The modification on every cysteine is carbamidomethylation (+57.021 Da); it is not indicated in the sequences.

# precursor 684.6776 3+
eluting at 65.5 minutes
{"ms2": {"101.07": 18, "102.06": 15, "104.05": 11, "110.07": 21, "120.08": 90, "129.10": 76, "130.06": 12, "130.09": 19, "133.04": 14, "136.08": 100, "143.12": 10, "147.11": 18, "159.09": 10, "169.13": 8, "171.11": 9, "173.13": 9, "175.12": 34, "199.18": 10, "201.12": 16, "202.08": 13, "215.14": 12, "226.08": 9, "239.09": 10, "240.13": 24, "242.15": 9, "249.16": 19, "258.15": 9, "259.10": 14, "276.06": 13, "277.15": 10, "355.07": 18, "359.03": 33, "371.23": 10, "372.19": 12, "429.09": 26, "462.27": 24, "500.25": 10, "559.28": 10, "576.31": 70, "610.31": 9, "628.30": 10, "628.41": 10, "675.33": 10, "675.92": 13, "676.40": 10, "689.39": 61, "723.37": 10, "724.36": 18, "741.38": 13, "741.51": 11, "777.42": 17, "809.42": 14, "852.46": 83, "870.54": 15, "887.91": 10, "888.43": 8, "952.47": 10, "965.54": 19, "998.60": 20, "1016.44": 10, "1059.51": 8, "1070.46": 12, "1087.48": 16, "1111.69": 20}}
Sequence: NSGIQQLCDALYLNSSLR, secure
PTMs: only the fixed ones; Monoisotopic mass: 2051.0106 Da; Bonds covered: 13 of 17; Protein's organism: Homo sapiens; Measured neutral mass: 2051.011 Da
Assignments:
- y1+, 175.12
- y4+, 462.27
- y5+, 576.31
- y6+, 689.39
- y7+, 852.46
- y8+, 965.54
- b2+, 202.08
- b3+, 259.10
- b4+, 372.19
- b5+, 500.25
- b6+, 628.30
- b7+, 741.38
- b9+, 1016.44
- b10+, 1087.48
- y5-NH3+, 559.28
- b7-NH3+, 724.36
- b10-NH3+, 1070.46
- internal GI-CO, 143.12
- internal GI, 171.11
- internal SL-CO, 173.13
- internal SL, 201.12
- internal SGI-H2O, 240.13
- internal IQ, 242.15
- internal LY-CO, 249.16
- internal SGI, 258.15
- internal CD, 276.06
- internal LY, 277.15
- immonium Q, 101.07
- immonium C(cam), 133.04
- immonium Y, 136.08

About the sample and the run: The sample originates from Homo sapiens. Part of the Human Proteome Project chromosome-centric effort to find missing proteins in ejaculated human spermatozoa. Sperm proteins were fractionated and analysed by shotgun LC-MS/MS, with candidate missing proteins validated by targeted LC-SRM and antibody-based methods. Sample details: material: ejaculated spermatozoa. Digestion: trypsin. How were the ions fragmented? By HCD.